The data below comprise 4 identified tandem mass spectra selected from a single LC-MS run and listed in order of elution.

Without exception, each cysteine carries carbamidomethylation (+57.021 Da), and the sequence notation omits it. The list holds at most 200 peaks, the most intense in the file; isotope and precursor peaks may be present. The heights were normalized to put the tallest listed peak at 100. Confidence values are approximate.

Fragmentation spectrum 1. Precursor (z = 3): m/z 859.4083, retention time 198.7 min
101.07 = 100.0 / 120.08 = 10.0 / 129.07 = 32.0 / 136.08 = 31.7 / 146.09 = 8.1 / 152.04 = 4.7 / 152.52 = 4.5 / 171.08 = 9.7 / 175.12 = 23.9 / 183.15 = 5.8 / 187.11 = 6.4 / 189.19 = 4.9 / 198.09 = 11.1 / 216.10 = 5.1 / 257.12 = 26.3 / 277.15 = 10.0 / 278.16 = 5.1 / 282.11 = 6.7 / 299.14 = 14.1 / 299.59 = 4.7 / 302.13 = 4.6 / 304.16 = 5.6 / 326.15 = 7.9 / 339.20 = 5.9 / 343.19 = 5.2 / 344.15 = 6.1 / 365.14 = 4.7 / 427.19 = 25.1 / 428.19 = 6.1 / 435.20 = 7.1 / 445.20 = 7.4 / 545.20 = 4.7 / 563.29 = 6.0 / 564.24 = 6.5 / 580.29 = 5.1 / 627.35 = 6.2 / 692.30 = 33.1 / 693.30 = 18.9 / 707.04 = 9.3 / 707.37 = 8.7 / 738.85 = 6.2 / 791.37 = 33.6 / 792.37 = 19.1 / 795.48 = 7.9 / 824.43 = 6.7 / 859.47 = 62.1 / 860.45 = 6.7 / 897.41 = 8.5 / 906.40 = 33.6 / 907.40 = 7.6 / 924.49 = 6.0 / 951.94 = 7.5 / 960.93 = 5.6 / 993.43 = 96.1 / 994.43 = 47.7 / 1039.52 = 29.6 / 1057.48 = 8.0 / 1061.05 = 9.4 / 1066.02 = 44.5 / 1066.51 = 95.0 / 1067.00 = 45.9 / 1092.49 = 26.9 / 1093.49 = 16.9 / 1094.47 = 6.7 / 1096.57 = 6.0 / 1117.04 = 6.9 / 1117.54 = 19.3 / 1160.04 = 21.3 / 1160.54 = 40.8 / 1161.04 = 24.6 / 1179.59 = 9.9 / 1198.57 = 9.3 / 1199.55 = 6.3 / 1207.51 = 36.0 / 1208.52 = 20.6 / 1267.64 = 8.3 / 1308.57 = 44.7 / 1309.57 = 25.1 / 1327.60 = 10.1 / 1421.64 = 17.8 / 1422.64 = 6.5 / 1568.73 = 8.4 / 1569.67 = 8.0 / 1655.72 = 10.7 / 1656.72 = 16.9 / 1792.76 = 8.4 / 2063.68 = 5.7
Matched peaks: 175.12 is y1 +R; 304.16 is y2 +E; 435.20 is y3 +M; 564.24 is y4 +E; 692.30 is y5 +Q; 791.37 is y6 +V; 906.40 is y7 +D; 993.43 is y8 +S; 1092.49 is y9 +V; 1207.51 is y10 +D; 1308.57 is y11 +T; 1421.64 is y12 +L; 1568.73 is y13 +F; 960.93 is y16(2+) +QHS; 1066.02 is y18(2+) +PI; 1160.04 is y20(2+) +ST; 129.07 is b2 +GA; 257.12 is b3 +Q; 344.15 is b4 +S; 445.20 is b5 +T; 1267.64 is b12; 951.94 is y16-H2O(2+); 1057.48 is y18-NH3(2+); 326.15 is b4-H2O; 427.19 is b5-H2O; 101.07 is a2; 187.11 is VS internal; 198.09 is QS-H2O internal; 216.10 is QS internal; 302.13 is DVS internal; 339.20 is PIQ internal; 563.29 is PIQHS internal; 120.08 is Imm-F; 428.19 is b5-H2O isotope; 693.30 is y5 isotope; 792.37 is y6 isotope; 907.40 is y7 isotope; 994.43 is y8 isotope; 1066.51 is y18(2+) isotope; 1093.49 is y9 isotope; 1160.54 is y20(2+) isotope; 1161.04 is y20(2+) 2nd isotope; 1208.52 is y10 isotope; 1309.57 is y11 isotope; 1422.64 is y12 isotope
Best candidate: GAQSTPIQHSFLTDVSDVQEMER selected as M+1
Posterior probability: 90%

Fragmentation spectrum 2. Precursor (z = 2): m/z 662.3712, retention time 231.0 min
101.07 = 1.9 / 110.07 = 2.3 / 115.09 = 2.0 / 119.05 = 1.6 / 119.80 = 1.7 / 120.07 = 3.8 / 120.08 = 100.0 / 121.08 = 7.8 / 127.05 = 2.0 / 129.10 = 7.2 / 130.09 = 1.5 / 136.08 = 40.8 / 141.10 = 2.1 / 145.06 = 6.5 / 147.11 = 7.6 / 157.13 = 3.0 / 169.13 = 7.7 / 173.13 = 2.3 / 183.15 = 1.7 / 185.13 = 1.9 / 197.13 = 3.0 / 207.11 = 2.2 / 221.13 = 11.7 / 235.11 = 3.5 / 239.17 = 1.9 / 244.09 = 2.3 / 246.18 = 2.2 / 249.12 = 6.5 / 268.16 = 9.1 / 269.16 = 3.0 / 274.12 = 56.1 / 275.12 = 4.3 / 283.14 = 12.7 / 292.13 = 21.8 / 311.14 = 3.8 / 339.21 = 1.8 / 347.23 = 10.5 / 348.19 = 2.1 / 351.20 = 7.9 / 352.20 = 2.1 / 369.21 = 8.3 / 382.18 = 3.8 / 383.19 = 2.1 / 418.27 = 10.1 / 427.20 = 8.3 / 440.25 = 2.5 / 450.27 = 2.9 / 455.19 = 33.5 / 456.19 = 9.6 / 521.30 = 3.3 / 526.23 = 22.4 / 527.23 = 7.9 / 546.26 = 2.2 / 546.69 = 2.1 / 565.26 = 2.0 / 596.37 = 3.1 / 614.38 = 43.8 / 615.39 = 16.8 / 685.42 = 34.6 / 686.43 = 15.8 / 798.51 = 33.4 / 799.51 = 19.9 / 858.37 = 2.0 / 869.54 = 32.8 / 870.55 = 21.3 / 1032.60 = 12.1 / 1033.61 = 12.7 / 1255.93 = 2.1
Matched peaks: 147.11 is y1 +K; 246.18 is y2 +V; 347.23 is y3 +T; 418.27 is y4 +A; 614.38 is y6 +PV; 685.42 is y7 +A; 798.51 is y8 +L; 869.54 is y9 +A; 1032.60 is y10 +Y; 145.06 is b1 +[Carbamyl]-T; 292.13 is b2 +F; 455.19 is b3 +Y; 526.23 is b4 +A; 129.10 is y1-H2O; 130.09 is y1-NH3; 596.37 is y6-H2O; 274.12 is b2-H2O; 427.20 is a3; 157.13 is AL-CO internal; 169.13 is PV-CO internal; 185.13 is AL internal; 197.13 is PV internal; 207.11 is YA-CO internal; 235.11 is YA internal; 268.16 is APV internal; 283.14 is FY-CO internal; 311.14 is FY internal; 369.21 is PVAT internal; 382.18 is FYA internal; 120.08 is Imm-F; 136.08 is Imm-Y; 121.08 is Imm-F isotope; 275.12 is b2-H2O isotope; 456.19 is b3 isotope; 527.23 is b4 isotope; 615.39 is y6 isotope; 686.43 is y7 isotope; 799.51 is y8 isotope; 870.55 is y9 isotope; 1033.61 is y10 isotope
Best candidate: [Carbamyl]-TFYALAPVATVK
Posterior probability: 99%

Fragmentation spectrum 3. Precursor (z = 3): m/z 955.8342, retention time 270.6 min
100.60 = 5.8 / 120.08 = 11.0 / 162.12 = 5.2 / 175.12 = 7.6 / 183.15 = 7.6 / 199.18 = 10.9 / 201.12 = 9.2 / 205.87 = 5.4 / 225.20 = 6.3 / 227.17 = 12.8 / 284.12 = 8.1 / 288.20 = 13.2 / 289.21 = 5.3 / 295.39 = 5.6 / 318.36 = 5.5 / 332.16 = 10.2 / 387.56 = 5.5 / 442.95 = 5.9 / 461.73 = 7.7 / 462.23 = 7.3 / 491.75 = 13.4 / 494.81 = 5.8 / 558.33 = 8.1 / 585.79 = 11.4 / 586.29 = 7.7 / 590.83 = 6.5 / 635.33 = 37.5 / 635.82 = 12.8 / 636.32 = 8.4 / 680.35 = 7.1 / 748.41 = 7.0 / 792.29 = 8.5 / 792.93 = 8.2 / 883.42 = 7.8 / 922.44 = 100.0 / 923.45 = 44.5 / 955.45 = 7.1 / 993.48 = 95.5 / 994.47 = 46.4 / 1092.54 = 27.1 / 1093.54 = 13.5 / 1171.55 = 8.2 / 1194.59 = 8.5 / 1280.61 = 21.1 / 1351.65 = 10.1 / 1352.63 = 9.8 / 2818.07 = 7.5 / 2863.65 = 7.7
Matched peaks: 175.12 is y1 +R; 288.20 is y2 +L; 922.44 is y8; 461.73 is y8(2+); 993.48 is y9 +A; 1092.54 is y10 +V; 1280.61 is y12 +ST; 1351.65 is y13 +A; 227.17 is b2 +LI; 558.33 is b5 +PFS; 199.18 is a2; 201.12 is TV internal; 332.16 is PFS internal; 120.08 is Imm-F; 289.21 is y2 isotope; 462.23 is y8(2+) isotope; 923.45 is y8 isotope; 1093.54 is y10 isotope
Best candidate: LIPFSPAVNTSVSTVASTVAPMYAGDLR selected as M+1
Posterior probability: 90%

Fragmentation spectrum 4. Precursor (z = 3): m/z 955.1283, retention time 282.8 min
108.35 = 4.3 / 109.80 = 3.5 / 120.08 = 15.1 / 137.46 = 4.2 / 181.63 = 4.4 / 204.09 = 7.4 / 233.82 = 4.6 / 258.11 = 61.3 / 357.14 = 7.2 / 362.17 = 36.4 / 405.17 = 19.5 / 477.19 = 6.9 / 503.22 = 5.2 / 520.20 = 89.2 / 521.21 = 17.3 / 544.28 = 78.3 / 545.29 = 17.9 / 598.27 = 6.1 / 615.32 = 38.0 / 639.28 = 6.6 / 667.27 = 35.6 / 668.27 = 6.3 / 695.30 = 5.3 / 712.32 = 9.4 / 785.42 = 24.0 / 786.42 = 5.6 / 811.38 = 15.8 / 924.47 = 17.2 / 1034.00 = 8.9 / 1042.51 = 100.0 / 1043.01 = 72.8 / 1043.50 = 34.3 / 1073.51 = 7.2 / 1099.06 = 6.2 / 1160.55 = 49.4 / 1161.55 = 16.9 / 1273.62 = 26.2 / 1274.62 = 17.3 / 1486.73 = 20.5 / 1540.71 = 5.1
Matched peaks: 544.28 is y5; 615.32 is y6 +A; 785.42 is y8 +GL; 1073.51 is y10 +CQ; 1160.55 is y11 +S; 1273.62 is y12 +I; 1486.73 is y14 +NV; 1042.51 is y20(2+); 1099.06 is y21(2+) +I; 258.11 is b2 +[Carbamyl]-DV; 405.17 is b3 +F; 520.20 is b4 +D; 667.27 is b5 +F; 1034.00 is y20-NH3(2+); 357.14 is PGSD internal; 362.17 is VFD internal; 120.08 is Imm-F; 521.21 is b4 isotope; 545.29 is y5 isotope; 668.27 is b5 isotope; 1043.01 is y20(2+) isotope; 1161.55 is y11 isotope; 1274.62 is y12 isotope
Best candidate: [Carbamyl]-DVFDFIPGSDQLNVISCQGLAPSQGR
Posterior probability: 90%

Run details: Organism of origin: Homo sapiens. Digestion enzyme: trypsin. Fragmented using HCD.